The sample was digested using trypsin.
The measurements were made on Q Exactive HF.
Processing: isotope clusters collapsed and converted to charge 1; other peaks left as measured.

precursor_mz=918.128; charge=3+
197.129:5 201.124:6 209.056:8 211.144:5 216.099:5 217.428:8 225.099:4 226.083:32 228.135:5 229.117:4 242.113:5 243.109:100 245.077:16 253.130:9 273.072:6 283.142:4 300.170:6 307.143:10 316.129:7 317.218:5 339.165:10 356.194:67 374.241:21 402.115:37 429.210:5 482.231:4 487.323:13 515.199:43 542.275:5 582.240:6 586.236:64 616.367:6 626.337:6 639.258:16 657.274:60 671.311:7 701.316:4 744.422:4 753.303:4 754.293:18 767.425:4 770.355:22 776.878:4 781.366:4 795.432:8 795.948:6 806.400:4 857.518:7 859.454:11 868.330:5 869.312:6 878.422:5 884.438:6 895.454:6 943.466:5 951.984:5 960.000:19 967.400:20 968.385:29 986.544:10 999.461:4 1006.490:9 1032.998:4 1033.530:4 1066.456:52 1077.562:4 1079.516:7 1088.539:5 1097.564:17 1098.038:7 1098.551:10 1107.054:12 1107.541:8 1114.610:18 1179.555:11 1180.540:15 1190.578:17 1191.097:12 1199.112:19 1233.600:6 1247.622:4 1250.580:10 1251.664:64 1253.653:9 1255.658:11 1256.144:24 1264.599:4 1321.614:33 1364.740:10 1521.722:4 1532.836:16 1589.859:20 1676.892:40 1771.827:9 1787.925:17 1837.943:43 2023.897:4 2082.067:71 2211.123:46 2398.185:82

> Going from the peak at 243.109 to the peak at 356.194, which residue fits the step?
With a residue mass of 113.084, leucine or isoleucine (L/I) matches the gap of 113.085.

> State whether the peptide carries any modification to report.
Nope.

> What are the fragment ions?
216.099 (int QS) | 225.099 (b2-H2O) | 226.083 (b2-NH3) | 228.135 (int LGG) | 242.113 (int SGP) | 243.109 (b2) | 300.170 (y6-NH3++) | 316.129 (int WE) | 317.218 (y3) | 339.165 (b3-NH3) | 356.194 (b3) | 374.241 (y4) | 429.210 (int LWE) | 487.323 (y5) | 542.275 (b4) | 616.367 (y6) | 626.337 (y11++) | 671.311 (b5) | 744.422 (y7) | 795.432 (y15++) | 857.518 (y8) | 960.000 (y18++) | 986.544 (y9) | 1097.564 (y10-NH3) | 1114.610 (y10) | 1190.578 (y21-NH3++) | 1199.112 (y21++) | 1251.664 (y11) | 1255.658 (y22++) | 1364.740 (y12) | 1532.836 (y14) | 1589.859 (y15) | 1676.892 (y16) | 1787.925 (y17-NH3) | 2082.067 (y19) | 2211.123 (y20)

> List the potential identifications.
{"NQLWEYNQSGPAIHQELQELGGLK": 0.99}

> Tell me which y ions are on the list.
y3, y4, y5, y6, y7, y8, y9, y10, y11, y12, y14, y15, y16, y18, y19, y20, y21 and y22.

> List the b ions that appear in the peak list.
b2, b3, b4 and b5.